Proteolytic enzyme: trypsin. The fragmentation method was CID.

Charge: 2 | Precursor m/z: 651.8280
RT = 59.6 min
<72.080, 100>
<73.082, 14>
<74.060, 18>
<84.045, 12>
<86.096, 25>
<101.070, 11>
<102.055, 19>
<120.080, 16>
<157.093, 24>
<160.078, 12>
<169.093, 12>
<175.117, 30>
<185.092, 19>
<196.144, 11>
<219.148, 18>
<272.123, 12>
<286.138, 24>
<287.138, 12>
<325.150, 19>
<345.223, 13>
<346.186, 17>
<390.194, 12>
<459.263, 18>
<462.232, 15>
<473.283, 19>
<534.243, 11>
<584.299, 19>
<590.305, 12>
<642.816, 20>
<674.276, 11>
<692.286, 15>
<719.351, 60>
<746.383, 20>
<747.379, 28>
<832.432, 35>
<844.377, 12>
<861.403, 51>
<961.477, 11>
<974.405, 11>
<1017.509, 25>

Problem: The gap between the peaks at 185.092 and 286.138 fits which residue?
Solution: The peaks are 101.046 apart, matching threonine (T) with residue mass 101.048.

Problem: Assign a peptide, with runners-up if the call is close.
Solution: (ac)-AATGQIEMLGNR (near certain)

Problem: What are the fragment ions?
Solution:
Imm-T: 74.060
Imm-E-H2O: 84.045
Imm-L/I: 86.096
Imm-Q: 101.070
Imm-E: 102.055
y1: 175.117
b2: 185.092
b3: 286.138
b4-H2O: 325.150
y3: 346.186
y4: 459.263
b6: 584.299
y5: 590.305
p-H2O++: 642.816
y6: 719.351
y7: 832.432
b8: 844.377
y9: 1017.509
Likely co-fragmented peptide: VFNTDDLEGVDGDTQAVR (3+), giving y3 345.223, b4 462.232, y4 473.283, b6 692.286, y8 861.403